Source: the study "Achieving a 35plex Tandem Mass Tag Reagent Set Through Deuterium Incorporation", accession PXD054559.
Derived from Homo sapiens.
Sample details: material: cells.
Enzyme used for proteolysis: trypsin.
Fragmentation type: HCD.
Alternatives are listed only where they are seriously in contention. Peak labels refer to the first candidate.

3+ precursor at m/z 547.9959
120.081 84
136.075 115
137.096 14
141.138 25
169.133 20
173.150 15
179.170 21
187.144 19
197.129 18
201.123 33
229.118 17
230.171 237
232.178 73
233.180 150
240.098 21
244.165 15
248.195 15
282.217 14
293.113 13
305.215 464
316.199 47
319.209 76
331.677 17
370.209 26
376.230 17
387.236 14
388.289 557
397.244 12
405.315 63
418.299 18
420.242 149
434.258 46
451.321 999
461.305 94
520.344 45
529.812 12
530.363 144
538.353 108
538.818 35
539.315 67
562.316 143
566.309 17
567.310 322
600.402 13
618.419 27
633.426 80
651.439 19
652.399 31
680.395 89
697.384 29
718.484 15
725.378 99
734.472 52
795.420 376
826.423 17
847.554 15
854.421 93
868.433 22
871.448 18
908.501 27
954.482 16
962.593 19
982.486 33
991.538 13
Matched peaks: 451.321 is y1 | 305.215 is intact tag | 795.420 is b4 | 567.310 is b2 | 420.242 is b1 | 538.353 is y2 | 680.395 is b3 | 120.081 is Imm-F | 633.426 is y3-H2O | 539.315 is a2 | 734.472 is y4 | 520.344 is y2-H2O | 201.123 is int. LS | 652.399 is a3 | 908.501 is b5 | 169.133 is int. LT(-18.01)-CO | 962.593 is y6 | 651.439 is y3 | 197.129 is int. LT(-18.01) | 229.118 is int. ID | 847.554 is y5 | 991.538 is b6 | 397.244 is int. LT(-18.01)LS
First choice: (+304.21)-DFIDLT(-18.01)LSK(+304.21) (prob. 85%)
Mods: a TMTpro tag on the N-terminus, dehydration on T6 and a TMTpro tag on K9; Formula: C64[13C]14H126N12[15N]4O21; Precursor error: +1.5 ppm; Matched intensity: 55%; Cleavages seen: 8 of 8; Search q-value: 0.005; Protein: GTP-binding protein 4 (GTPBP4, Q9BZE4); Location: 17-25; Stretches of unproven order: none